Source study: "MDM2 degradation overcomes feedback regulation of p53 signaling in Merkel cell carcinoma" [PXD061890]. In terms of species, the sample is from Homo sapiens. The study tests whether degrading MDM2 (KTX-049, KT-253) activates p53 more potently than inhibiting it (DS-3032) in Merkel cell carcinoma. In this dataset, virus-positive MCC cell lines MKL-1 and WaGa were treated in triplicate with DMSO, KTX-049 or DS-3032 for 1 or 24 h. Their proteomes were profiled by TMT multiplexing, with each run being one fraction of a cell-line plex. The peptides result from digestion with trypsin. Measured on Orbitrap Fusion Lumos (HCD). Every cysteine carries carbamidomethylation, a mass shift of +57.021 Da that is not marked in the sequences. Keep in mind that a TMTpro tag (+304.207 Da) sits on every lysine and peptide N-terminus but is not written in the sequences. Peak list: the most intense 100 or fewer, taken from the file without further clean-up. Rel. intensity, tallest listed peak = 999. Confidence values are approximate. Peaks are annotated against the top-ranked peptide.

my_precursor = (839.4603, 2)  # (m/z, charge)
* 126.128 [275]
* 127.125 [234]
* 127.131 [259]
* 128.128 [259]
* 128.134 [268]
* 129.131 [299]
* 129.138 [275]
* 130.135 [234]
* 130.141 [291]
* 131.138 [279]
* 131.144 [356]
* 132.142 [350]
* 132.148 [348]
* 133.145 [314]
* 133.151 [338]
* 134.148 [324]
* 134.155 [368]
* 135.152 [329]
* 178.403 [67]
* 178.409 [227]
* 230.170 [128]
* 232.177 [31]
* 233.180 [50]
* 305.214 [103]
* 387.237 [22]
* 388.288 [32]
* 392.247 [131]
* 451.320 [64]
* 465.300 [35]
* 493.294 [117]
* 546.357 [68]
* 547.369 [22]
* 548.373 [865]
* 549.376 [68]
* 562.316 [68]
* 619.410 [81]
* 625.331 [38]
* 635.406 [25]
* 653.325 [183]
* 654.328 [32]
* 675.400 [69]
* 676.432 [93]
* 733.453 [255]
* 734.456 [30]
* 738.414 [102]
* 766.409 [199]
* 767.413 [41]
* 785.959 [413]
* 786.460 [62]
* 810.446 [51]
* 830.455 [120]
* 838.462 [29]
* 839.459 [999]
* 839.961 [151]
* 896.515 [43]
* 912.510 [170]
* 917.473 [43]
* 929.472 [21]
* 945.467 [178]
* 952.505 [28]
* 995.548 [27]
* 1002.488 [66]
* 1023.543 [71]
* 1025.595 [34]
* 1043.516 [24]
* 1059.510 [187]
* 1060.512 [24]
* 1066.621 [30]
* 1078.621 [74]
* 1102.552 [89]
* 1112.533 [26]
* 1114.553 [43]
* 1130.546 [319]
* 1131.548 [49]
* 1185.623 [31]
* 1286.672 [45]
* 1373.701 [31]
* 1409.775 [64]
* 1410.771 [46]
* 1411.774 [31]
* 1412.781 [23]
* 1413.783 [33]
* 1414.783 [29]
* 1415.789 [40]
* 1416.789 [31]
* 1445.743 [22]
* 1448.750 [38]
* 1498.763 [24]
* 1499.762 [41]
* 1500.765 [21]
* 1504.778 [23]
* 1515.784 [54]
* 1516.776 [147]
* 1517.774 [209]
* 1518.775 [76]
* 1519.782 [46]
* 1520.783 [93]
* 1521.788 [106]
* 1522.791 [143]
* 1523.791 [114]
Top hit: none found